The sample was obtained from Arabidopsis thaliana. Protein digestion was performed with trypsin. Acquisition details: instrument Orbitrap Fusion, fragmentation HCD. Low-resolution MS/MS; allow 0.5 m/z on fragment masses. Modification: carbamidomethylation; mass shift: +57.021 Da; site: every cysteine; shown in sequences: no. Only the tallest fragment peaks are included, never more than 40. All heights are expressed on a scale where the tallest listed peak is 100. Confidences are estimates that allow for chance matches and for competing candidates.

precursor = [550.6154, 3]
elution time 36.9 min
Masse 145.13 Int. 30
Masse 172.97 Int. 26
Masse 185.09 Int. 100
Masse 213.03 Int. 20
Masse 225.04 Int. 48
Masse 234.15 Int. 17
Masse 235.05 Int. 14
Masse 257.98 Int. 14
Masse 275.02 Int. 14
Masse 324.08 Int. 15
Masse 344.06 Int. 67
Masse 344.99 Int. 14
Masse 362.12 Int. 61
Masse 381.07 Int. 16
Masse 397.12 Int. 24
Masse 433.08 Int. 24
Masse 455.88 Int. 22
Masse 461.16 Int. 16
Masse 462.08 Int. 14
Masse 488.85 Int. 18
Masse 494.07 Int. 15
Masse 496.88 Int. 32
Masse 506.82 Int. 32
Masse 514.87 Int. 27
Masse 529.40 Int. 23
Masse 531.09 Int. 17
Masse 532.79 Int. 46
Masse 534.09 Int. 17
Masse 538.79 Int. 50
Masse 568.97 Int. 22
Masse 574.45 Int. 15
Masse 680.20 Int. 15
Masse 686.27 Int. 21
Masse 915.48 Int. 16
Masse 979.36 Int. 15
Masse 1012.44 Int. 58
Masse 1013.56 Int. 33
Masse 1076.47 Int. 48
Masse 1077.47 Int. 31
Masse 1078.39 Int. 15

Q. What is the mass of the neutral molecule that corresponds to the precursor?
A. 1648.824 Da. Working: subtract the proton mass 1.00728 from the m/z, then multiply by 3.

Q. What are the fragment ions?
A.
ion	m/z
y2	234.15
y3	381.07
y4	494.07
y6	680.20
y9	979.36
y10	1076.47
y10^2	538.79
b2	213.03
b5	574.45
b10^2	529.40
a2	185.09
y10 M+1	1077.47

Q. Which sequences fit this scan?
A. LVSHHPPSDSVLM[Oxidation]SK (99%)